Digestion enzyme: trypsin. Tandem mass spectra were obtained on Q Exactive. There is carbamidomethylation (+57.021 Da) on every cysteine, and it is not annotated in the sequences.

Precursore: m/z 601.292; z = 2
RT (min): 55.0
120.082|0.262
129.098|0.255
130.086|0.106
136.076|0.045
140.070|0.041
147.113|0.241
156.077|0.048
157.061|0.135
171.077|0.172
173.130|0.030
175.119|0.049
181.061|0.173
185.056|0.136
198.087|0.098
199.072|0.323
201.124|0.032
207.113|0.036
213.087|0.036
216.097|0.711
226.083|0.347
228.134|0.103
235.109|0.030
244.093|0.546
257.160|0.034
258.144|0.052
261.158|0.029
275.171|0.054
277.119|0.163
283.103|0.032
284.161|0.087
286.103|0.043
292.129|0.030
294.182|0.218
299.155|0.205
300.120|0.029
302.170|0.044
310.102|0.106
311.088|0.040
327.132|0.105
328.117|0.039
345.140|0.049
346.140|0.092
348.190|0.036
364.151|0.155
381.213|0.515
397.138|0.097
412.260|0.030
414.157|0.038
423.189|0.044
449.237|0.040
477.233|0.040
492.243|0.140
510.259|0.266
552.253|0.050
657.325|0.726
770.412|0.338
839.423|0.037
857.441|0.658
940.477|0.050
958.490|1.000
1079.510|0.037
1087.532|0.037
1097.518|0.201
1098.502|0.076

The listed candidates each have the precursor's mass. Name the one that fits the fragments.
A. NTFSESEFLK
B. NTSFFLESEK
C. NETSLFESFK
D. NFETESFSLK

NETSLFESFK, choice C. The matched b and y ions number 4 for A, 3 for B, 11 for C and 3 for D.

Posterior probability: 99%
Fragment ions:
ion	m/z
y1 +K	147.113
y2 +F	294.182
y3 +S	381.213
y4 +E	510.259
y5 +F	657.325
y6 +L	770.412
y7 +S	857.441
y8 +T	958.490
y9 +E	1087.532
b2 +NE	244.093
b3 +T	345.140
y1-NH3	130.086
y4-H2O	492.243
y7-H2O	839.423
y8-H2O	940.477
b2-H2O	226.083
b3-H2O	327.132
b3-NH3	328.117
a2	216.097
int. SL-CO	173.130
int. SL	201.124
int. SF-CO	207.113
int. SF	235.109
int. LF	261.158
int. FE	277.119
int. TSL-H2O	284.161
int. TSL	302.170
int. FES-H2O	346.140
int. SLF	348.190
int. FES	364.151
int. TSLF	449.237
int. SLFE	477.233
immonium F	120.082